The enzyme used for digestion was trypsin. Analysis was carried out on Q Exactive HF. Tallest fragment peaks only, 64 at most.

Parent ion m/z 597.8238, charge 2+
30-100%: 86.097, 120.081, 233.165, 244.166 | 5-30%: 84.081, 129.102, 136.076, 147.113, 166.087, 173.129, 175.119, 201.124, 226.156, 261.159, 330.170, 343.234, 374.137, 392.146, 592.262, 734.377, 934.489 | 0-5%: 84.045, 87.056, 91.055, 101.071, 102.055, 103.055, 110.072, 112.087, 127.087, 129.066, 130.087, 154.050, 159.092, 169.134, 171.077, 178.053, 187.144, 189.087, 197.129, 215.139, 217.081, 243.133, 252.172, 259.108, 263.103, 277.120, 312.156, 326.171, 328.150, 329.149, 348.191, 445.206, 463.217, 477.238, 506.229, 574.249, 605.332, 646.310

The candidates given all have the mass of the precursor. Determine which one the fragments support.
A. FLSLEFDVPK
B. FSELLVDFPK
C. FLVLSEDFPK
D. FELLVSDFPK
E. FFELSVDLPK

Option: A; peptide: FLSLEFDVPK.

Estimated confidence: 99%
Fragment annotation:
120.081,immonium F
233.165,a2
86.097,immonium L/I
244.166,y2
129.102,y1-18
261.159,b2
201.124,internal LS
934.489,y8
173.129,internal LS-28
84.081,immonium K-17
392.146,internal EFD
147.113,y1
226.156,y2-18
343.234,y3
374.137,internal EFD-18
734.377,y6
605.332,y5
102.055,immonium E
263.103,internal FD
243.133,internal LE
215.139,internal LE-28
197.129,internal VP
169.134,internal VP-28
84.045,immonium E-18
130.087,y1-17
348.191,b3
312.156,internal DVP
259.108,internal EF-18
477.238,internal SLEF
277.120,internal EF